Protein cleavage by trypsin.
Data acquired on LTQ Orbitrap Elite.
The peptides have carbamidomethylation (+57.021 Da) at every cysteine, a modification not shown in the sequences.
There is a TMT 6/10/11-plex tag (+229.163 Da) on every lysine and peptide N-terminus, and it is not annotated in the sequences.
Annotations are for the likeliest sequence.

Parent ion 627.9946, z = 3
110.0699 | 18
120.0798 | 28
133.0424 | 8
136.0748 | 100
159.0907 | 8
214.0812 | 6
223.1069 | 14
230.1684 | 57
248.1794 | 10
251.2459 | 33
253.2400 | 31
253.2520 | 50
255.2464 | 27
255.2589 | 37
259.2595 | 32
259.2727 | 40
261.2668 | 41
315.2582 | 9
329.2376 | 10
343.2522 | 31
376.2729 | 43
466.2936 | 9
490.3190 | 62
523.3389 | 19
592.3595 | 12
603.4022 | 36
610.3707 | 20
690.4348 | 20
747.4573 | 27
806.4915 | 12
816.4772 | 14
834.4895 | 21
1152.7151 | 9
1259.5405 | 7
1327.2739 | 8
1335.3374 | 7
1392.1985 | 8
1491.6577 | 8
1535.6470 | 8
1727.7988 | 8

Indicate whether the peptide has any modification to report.
None.

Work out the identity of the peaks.
136.0748 immonium Y | 490.3190 b2+ | 230.1684 whole tag | 376.2729 y1+ | 603.4022 b3+ | 343.2522 b1+ | 120.0798 immonium F | 747.4573 b5+ | 834.4895 b6+ | 610.3707 y3+ | 690.4348 b4+ | 523.3389 y2+ | 816.4772 b6-H2O+ | 806.4915 a6+ | 592.3595 y3-H2O+ | 315.2582 a1+ | 133.0424 immonium C(cam)

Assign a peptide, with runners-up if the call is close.
LFISGSYDCSFK
P(correct): 0.99
Also possible: none close